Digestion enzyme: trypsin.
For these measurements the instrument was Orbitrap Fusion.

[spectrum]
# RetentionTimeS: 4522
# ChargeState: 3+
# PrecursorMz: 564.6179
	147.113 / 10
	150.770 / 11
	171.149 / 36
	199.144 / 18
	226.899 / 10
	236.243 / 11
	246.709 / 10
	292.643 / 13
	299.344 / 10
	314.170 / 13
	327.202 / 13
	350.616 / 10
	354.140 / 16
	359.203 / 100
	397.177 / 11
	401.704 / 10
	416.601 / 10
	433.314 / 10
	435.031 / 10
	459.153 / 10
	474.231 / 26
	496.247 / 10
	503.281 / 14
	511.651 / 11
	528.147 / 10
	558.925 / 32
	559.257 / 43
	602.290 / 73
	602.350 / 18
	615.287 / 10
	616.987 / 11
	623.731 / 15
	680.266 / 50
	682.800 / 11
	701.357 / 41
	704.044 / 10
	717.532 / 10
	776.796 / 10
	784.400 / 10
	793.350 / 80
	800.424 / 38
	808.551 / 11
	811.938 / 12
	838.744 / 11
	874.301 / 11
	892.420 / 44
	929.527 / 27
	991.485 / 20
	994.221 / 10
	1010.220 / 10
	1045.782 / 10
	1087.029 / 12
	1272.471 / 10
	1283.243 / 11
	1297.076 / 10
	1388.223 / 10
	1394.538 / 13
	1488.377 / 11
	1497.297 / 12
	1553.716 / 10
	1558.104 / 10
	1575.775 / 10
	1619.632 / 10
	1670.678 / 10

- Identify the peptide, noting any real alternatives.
  SHEYYLVVVQDPSR 0.99

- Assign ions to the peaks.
  internal VV-CO: 171.149
internal VV: 199.144
y5-H2O++: 292.643
internal VVQ: 327.202
b3: 354.140
y3: 359.203
b6++: 397.177
y4: 474.231
b8++: 496.247
y5: 602.290
b5: 680.266
y6: 701.357
b6: 793.350
y7: 800.424
b7: 892.420
b8: 991.485

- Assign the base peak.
  For m/z 359.203, the assignment is y3: the last 3 residues (PSR), charge 1+.

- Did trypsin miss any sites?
  No site was missed.

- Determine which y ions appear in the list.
  y3, y4, y5, y6 and y7.